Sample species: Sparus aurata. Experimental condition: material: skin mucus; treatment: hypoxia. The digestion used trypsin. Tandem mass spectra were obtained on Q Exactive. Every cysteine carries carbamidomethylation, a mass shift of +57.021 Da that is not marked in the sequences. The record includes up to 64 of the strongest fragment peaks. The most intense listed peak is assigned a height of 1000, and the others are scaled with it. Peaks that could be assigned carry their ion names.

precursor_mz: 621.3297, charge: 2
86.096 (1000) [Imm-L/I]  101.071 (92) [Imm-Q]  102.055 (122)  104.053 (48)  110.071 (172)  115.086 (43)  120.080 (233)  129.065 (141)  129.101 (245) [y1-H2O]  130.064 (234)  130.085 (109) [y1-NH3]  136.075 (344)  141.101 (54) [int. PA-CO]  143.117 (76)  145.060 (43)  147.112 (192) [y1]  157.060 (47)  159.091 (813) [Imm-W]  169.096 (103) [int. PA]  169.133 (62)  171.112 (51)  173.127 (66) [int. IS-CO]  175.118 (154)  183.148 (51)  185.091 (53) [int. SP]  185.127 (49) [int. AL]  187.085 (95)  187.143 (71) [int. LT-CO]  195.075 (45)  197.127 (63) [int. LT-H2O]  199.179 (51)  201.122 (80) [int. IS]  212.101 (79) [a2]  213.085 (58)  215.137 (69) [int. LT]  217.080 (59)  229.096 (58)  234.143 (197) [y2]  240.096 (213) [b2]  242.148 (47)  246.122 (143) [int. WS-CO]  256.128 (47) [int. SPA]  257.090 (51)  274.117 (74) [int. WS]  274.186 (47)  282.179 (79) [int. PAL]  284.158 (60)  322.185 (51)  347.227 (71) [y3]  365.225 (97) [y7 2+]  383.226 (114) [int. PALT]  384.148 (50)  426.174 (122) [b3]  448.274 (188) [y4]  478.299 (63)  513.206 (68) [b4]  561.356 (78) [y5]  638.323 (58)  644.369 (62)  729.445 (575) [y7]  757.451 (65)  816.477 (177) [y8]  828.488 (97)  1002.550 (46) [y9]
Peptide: (pyro)-QQWSPALTISK (0.99)
PTMs: cyclisation to pyroglutamate on the N-terminus
Calculated mass: 1240.6452 Da
Precursor mass error: -0.3 ppm
Bond coverage: 8 of 10
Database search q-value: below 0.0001
Protein: E2 ubiquitin-conjugating enzyme (UBE2D1, A0A671YZP1)
Location: 91-101
Taxon: Sparus aurata
Observed mass: 1240.645 Da
Order not fixed by the main ion series: Q1-Q2, P5-A6